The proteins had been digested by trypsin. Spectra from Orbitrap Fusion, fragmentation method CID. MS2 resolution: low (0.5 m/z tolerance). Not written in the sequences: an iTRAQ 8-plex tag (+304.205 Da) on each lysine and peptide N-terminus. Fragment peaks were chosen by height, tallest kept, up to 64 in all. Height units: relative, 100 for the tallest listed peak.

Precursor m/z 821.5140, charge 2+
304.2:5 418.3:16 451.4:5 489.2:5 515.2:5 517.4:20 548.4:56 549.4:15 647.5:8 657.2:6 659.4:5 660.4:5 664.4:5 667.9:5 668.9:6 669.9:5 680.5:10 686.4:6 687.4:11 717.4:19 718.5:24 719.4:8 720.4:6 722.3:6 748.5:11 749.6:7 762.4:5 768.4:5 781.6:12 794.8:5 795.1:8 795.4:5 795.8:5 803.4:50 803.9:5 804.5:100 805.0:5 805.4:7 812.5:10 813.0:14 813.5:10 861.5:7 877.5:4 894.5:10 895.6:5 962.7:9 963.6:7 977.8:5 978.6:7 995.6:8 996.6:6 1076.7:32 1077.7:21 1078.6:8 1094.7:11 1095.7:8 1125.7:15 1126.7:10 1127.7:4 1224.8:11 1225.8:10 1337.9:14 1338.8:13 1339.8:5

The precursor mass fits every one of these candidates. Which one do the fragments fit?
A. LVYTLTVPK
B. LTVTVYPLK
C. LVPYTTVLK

A: LVYTLTVPK.

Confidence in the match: 99%
Ion assignments:
b1 418.3
y1 451.4
b2 517.4
y2 548.4
y2 13C 549.4
y3 647.5
b3 680.5
y4 748.5
y4 13C 749.6
b4 781.6
precursor-H2O++ 812.5
y5 861.5
b5-NH3 877.5
b5 894.5
b5 13C 895.6
y6 962.7
y6 13C 963.6
b6-H2O 977.8
b6-NH3 978.6
b6 995.6
b6 13C 996.6
b7-H2O 1076.7
b7-H2O 13C 1077.7
b7 1094.7
b7 13C 1095.7
y7 1125.7
y7 13C 1126.7
y8 1224.8
y8 13C 1225.8